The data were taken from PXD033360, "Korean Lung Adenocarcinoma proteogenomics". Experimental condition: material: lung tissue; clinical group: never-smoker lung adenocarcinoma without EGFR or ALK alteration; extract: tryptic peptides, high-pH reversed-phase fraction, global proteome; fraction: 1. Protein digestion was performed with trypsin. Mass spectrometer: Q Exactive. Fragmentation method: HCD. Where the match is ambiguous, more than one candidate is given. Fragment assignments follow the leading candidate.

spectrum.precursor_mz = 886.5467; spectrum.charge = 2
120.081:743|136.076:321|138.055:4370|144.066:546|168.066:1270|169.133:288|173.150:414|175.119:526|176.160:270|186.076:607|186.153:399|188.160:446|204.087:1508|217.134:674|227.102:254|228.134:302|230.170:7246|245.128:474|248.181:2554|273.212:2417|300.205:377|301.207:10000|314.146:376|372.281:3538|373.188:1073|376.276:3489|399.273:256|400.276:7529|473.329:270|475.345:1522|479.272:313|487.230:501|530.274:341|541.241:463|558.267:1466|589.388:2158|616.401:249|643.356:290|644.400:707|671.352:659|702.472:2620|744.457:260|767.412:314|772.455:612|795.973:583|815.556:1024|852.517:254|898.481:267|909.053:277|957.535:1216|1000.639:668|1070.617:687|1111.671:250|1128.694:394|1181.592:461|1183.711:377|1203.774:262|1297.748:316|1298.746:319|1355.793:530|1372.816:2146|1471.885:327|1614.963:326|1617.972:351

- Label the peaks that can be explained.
  120.081 Imm-F
217.134 internal-PF-CO
228.134 internal-LN
230.170 cleaved tag
245.128 internal-PF
273.212 a1
301.207 b1
314.146 internal-QNA
372.281 a2
373.188 internal-PFQ
376.276 y1
400.276 b2
475.345 y2
487.230 internal-PFQN
558.267 internal-PFQNA
589.388 y3
616.401 a4
644.400 b4
671.352 internal-PFQNAI
702.472 y4
744.457 a5
772.455 b5
815.556 y5
957.535 b7
1000.639 y7
1070.617 b8
1111.671 y8-NH3
1128.694 y8
1183.711 b9
1297.748 b10
1298.746 b10 13C
1355.793 y10-NH3
1372.816 y10
1471.885 y11

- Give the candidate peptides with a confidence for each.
  [+229.1629]-AVPFQNAILNVK[+229.1629]
Probability: 99%
Runners-up: none

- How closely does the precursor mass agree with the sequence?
  The m/z calculates to 886.5454, so the error is +1.5 ppm.

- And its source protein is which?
  ADP-ribosylation factor-like protein 15 (ARL15, Q9NXU5), residues 70 to 81.

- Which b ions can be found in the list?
  b1, b2, b4, b5, b7, b8, b9 and b10.

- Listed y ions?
  y1, y2, y3, y4, y5, y7, y8, y10 and y11.